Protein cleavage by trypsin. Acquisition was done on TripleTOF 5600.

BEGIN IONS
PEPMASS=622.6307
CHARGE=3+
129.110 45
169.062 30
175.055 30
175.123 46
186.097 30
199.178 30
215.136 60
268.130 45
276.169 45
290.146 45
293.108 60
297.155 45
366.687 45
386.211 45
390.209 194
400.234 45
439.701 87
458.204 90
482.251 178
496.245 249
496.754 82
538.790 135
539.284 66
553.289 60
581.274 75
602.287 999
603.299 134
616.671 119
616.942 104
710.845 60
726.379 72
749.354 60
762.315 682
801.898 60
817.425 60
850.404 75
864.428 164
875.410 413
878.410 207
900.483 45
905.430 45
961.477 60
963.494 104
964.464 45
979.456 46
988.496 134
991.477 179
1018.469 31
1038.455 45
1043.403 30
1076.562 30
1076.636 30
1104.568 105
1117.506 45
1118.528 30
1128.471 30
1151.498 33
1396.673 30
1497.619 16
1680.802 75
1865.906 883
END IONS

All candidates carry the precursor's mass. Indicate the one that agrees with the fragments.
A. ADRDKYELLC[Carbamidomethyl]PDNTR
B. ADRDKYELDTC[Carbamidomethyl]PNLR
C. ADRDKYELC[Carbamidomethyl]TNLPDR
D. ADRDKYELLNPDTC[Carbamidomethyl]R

ADRDKYELLC[Carbamidomethyl]PDNTR, option A. Series b and y, matched ions: 13 for A, 8 for B, 10 for C and 10 for D.

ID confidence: 99%
Peak identities: 602.287 y5, 762.315 y6, 875.410 y7, 496.245 b8 2+, 878.410 b7, 390.209 y3, 991.477 b8, 988.496 y8, 1104.568 b9, 963.494 a8, 458.204 b4, 439.701 b7 2+, 850.404 a7, 749.354 b6, 276.169 y2, 169.062 b2-H2O